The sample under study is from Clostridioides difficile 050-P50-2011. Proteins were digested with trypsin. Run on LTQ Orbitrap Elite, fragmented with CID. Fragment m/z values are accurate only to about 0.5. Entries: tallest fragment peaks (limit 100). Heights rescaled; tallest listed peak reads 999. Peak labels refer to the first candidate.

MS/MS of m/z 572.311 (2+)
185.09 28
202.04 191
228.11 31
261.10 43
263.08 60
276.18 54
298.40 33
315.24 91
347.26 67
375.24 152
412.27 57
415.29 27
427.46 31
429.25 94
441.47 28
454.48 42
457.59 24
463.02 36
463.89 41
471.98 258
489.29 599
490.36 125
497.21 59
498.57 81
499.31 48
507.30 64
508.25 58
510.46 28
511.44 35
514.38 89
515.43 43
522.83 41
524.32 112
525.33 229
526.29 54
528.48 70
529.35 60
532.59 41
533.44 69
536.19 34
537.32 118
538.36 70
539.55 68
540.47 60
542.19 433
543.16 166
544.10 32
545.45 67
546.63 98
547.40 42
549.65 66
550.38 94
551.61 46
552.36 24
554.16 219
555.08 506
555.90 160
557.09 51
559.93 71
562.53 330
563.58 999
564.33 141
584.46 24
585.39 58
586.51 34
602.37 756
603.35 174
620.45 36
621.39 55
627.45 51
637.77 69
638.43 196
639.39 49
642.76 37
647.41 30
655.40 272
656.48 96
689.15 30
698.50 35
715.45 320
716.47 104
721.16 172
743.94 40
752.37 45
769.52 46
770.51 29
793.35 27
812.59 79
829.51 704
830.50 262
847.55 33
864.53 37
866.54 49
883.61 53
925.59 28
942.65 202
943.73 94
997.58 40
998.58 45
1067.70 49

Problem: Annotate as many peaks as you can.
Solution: b2-NH3 185.09, b2 202.04, y2 261.10, b3 315.24, y3 375.24, b4-NH3 412.27, b4 429.25, y8^2+ 471.98, y4 489.29, y4 iso1 490.36, a5 514.38, b5-H2O 524.32, b5-NH3 525.33, b5-NH3 iso1 526.29, b5 542.19, b5 iso1 543.16, precursor-H2O^2+ 563.58, y5 602.37, y5 iso1 603.35, a6 627.45, b6-NH3 638.43, b6-NH3 iso1 639.39, b6 655.40, b6 iso1 656.48, y6 715.45, y6 iso1 716.47, b7-NH3 752.37, b7 769.52, b7 iso1 770.51, y7 829.51, y7 iso1 830.50, b8-NH3 866.54, b8 883.61, y8-NH3 925.59, y8 942.65, y8 iso1 943.73, b9 997.58

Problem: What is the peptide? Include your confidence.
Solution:
1. SNINLLNNNK, probability 0.99

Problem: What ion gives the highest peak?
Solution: The ion at m/z 563.58 is precursor-H2O^2+, corresponding to the whole peptide after loss of water.

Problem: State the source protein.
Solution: V-type ATP synthase subunit I (KRM00_000384, A0AAJ5TF65), residues 122 to 131 (shared; other genes: 5).